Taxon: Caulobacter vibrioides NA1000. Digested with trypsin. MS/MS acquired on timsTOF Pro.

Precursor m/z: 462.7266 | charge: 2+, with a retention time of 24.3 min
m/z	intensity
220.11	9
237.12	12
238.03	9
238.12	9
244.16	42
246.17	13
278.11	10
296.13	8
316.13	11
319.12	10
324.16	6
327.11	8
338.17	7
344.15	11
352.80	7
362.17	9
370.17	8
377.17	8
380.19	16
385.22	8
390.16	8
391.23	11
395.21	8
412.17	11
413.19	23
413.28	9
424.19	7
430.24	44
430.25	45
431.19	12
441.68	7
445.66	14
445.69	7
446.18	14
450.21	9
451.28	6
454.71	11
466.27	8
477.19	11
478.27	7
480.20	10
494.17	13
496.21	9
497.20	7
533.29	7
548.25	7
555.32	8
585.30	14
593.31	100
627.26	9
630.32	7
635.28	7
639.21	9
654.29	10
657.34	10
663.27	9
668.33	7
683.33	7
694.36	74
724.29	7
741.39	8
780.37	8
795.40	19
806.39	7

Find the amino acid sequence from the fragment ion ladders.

A neutral mass of 923.439 Da follows from the precursor at m/z 462.7266 with charge 2+.

y ladder (C-terminus first), start = water + proton (19.018):
y2 244.16: +225.14 = perhaps K + P (order unknown)
y3 430.25: +186.09 = W
y4 593.31: +163.06 = Y
y5 694.36: +101.05 = T
y6 795.40: +101.04 = T
From the last y ion to the intact peptide (MH+): 129.05 = E

What the steps support is ETTYW{225.14}; they leave the rest open.

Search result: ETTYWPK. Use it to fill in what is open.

PK weighs 225.148, for the gap of 225.14.
Its calculated mass is 923.439 Da, and the precursor gives 923.439.

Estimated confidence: secure, 99%
What each peak is: 244.16 = y2 | 430.25 = y3 | 548.25 = internal-TYWP | 593.31 = y4 | 694.36 = y5 | 795.40 = y6